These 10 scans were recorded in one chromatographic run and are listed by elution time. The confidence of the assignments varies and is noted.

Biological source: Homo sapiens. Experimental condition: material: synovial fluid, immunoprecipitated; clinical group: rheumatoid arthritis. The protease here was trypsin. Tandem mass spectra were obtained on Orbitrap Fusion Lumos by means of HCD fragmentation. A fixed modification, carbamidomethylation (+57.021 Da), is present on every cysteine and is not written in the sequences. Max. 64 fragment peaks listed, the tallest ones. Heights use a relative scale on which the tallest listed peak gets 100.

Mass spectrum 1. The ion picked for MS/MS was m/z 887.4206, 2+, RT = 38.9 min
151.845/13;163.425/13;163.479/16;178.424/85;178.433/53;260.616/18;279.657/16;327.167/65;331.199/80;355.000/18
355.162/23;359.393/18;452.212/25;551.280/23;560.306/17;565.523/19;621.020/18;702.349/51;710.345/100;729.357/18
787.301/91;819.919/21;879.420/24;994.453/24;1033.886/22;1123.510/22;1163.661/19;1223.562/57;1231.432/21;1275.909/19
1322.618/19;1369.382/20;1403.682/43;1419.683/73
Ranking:
* VDGT(-18.01)PVTQGM(+15.99)ETTQPSK, unlikely
* VD(-18.01)GTPVTQGM(+15.99)ETTQPSK, unlikely
Fragment ions under the best match:
- a4, 327.17
- y3, 331.20
- b4, 355.16
- b5, 452.21
- b6, 551.28
- y5, 560.31
- y13^2+, 710.35
- y9, 994.45
- y11, 1223.56
- y12, 1322.62
- y13, 1419.68

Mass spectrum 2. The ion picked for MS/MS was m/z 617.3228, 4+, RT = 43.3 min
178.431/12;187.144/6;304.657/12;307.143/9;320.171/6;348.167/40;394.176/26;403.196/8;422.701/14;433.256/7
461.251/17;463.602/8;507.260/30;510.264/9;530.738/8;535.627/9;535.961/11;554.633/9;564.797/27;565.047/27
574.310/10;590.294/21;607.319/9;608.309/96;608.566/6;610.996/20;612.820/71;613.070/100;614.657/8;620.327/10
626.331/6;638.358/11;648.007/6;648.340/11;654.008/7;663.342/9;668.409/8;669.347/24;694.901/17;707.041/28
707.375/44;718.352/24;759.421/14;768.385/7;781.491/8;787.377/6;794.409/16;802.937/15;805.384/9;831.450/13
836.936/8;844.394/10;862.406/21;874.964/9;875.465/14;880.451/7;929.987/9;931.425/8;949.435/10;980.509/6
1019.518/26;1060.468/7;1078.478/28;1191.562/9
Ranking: no peptide assigned

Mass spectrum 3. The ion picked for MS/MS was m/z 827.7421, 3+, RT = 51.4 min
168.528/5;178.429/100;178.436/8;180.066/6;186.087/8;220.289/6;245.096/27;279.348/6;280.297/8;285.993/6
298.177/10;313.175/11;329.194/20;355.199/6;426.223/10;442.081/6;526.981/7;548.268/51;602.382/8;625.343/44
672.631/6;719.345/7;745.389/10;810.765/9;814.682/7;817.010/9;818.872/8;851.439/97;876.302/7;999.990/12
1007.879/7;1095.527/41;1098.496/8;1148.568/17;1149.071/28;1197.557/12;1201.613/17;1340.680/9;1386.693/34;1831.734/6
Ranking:
* GQPLSPEKYVTS(+27.99)APM(+15.99)PEPQAPGR, unlikely
* GQPLSPEKYVT(+27.99)SAPM(+15.99)PEPQAPGR, unlikely
Fragment ions under the best match:
- b2, 186.09
- internal PM(+15.99), 245.10
- internal PLS, 298.18
- y6^2+, 313.18
- y3, 329.19
- internal PEK, 355.20
- y8^2+, 426.22
- y10^2+, 548.27
- y6, 625.34
- y8, 851.44
- y18^2+, 999.99
- y10, 1095.53
- y21^2+, 1148.57
- y21^2+ iso1, 1149.07
- b13, 1386.69

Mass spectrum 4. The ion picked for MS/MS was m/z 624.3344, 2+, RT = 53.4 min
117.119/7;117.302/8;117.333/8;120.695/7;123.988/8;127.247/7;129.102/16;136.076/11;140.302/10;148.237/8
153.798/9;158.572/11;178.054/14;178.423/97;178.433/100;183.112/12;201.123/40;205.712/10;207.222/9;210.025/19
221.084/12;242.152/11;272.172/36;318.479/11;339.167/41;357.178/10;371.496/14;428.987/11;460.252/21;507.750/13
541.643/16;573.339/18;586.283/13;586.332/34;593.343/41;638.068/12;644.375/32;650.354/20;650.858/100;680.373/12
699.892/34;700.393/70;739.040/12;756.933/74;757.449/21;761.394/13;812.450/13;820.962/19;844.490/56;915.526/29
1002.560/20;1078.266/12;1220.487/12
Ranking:
* SGTSASLAIS(+27.99)GLR, probable
Modifications: formylation on S10
Fragment ions:
- y4, 460.25
- y5, 573.34
- b7-H2O, 586.28
- y6, 644.38
- y8, 844.49
- y9, 915.53
- y10, 1002.56

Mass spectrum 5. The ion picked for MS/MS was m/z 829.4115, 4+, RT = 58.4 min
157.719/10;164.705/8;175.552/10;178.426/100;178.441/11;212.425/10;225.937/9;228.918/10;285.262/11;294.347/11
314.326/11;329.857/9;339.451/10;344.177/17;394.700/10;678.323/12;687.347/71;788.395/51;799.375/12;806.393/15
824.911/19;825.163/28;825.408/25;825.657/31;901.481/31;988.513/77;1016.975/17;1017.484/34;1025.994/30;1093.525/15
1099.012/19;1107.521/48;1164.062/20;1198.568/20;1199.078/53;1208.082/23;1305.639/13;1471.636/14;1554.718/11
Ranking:
* AGVETTTPS(+27.99)KQSNNKYAASSYLSLTPEQWK, unlikely
* AGVETTTPSKQS(+27.99)NNKYAASSYLSLTPEQWK, unlikely
* AGVETTTPSKQSNNKYAAS(+27.99)SYLSLTPEQWK, unlikely
* AGVETTTPSKQSNNKYAASS(+27.99)YLSLTPEQWK, unlikely
Fragment ions under the best match:
- y5^2+, 344.18
- y6^2+, 394.70
- y5, 687.35
- y6, 788.40
- precursor-H2O^4+, 824.91
- precursor-NH3^4+, 825.16
- precursor-NH3^4+ iso1, 825.41
- precursor-NH3^4+ iso2, 825.66
- y7, 901.48
- y8, 988.51
- b20-H2O^2+, 1016.98
- b20-NH3^2+, 1017.48
- b20^2+, 1025.99
- b21-NH3^2+, 1099.01
- b21^2+, 1107.52
- b22^2+, 1164.06
- b12-NH3, 1198.57
- b25-H2O^2+, 1305.64

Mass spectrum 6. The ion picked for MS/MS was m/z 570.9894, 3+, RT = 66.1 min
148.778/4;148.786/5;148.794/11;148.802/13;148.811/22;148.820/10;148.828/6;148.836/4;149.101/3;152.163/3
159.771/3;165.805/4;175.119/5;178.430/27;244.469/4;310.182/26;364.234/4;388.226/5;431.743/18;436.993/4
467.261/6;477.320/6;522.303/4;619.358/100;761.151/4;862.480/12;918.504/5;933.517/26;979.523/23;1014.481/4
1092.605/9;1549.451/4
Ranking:
* IHLISTQS(+27.99)AIPYALR, likely
Fragment ions:
- y1, 175.12
- y5^2+, 310.18
- b3, 364.23
- b7-H2O^2+, 388.23
- b4, 477.32
- y4, 522.30
- y5, 619.36
- y8, 918.50
- b9, 979.52
- b10, 1092.61

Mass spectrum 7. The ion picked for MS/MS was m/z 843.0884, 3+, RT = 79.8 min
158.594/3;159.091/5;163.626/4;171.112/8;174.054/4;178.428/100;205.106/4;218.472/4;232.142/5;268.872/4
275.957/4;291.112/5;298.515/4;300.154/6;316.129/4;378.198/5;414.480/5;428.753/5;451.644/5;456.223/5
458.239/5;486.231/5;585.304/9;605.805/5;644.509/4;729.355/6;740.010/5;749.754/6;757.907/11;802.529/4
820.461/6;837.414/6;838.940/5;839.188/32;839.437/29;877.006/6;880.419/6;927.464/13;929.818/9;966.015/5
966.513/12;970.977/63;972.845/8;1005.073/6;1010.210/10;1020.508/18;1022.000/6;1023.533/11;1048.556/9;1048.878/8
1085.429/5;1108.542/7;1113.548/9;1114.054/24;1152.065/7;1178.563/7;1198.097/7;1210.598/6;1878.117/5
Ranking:
* GLEWVSGISWNSGSIGYADSVKGR picked at isotope +2, probable
Modifications: none
Fragment ions:
- Imm-W, 159.09
- b2, 171.11
- y2, 232.14
- b3, 300.15
- a4, 458.24
- b4, 486.23
- b5, 585.30
- b7, 729.36
- y18^2+, 927.46
- y19^2+, 970.98
- y20^2+, 1020.51
- y21^2+, 1113.55
- y21^2+ iso1, 1114.05

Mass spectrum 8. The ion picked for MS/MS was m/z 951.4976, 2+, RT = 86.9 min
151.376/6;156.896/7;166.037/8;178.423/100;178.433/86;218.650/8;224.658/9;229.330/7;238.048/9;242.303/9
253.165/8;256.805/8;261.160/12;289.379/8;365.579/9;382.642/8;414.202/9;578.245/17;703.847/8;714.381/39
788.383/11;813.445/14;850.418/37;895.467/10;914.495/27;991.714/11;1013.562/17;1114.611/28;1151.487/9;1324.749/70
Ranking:
* LFDSDPITVTVPVEVS(+27.99)R, unlikely
Fragment ions:
- b2, 261.16
- b5, 578.25
- y6, 714.38
- b7, 788.38
- y7, 813.45
- y8, 914.50
- y9, 1013.56
- y10, 1114.61
- y12, 1324.75

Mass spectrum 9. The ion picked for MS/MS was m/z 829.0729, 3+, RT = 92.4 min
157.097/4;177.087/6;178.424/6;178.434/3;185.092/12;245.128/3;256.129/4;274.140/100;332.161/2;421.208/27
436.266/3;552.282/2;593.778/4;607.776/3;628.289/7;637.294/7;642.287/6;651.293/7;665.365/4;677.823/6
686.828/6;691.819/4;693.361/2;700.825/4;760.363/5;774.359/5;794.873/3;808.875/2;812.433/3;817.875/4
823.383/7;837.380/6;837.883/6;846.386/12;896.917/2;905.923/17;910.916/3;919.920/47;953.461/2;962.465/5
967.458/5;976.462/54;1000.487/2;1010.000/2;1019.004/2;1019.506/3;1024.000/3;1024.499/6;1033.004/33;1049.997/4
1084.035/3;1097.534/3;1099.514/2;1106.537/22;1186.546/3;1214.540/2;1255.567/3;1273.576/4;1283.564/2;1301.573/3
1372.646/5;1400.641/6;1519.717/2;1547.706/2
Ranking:
* KGHIYQGSEADSVFS(+27.99)GFLIFPSA, possible
* KGHIYQGSEADS(+27.99)VFSGFLIFPSA, unlikely
* KGHIYQGS(+27.99)EADSVFSGFLIFPSA, unlikely
Fragment ions under the best match:
- internal PS-CO, 157.10
- y2, 177.09
- internal PS, 185.09
- internal FP, 245.13
- y3-H2O, 256.13
- y3, 274.14
- internal FPS, 332.16
- y4, 421.21
- b4, 436.27
- b11^2+, 593.78
- b12-H2O^2+, 628.29
- b12^2+, 637.29
- b13-H2O^2+, 677.82
- b13^2+, 686.83
- b14^2+, 760.36
- b15-H2O^2+, 808.88
- b15^2+, 817.88
- b16-H2O^2+, 837.38
- b16-H2O^2+ iso1, 837.88
- b16^2+, 846.39
- b17-H2O^2+, 910.92
- b17^2+, 919.92
- b18-H2O^2+, 967.46
- b18^2+, 976.46
- b9, 1000.49
- b19-H2O^2+, 1024.00
- b19-NH3^2+, 1024.50
- b19^2+, 1033.00
- b20-H2O^2+, 1097.53
- b20^2+, 1106.54
- b11, 1186.55
- b12-H2O, 1255.57
- b12, 1273.58
- b13, 1372.65
- b14, 1519.72

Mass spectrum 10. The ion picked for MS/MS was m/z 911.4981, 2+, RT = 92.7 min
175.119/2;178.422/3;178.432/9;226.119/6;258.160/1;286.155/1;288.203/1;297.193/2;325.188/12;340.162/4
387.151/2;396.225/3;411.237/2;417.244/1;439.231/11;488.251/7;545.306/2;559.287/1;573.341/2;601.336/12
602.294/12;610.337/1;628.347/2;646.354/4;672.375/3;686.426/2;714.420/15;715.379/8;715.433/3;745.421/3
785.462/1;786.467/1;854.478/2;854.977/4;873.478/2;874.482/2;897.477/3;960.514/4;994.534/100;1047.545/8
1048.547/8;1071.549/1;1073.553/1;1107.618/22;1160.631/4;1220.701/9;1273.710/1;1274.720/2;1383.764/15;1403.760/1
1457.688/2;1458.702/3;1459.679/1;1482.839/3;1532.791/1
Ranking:
* (+43.01)-APQVYILPPPAEQLSR, probable
Modifications: carbamylation on the N-terminus
Fragment ions:
- y1, 175.12
- internal PQ, 226.12
- internal PQV, 325.19
- b3, 340.16
- a4, 411.24
- b4, 439.23
- internal PQVY, 488.25
- y10-H2O^2+, 545.31
- internal PQVYI, 601.34
- b5, 602.29
- internal PQVYIL, 714.42
- b6, 715.38
- y15^2+, 854.48
- y15^2+ iso1, 854.98
- y8, 897.48
- y9, 994.53
- y10, 1107.62
- y11, 1220.70
- y12, 1383.76
- y13, 1482.84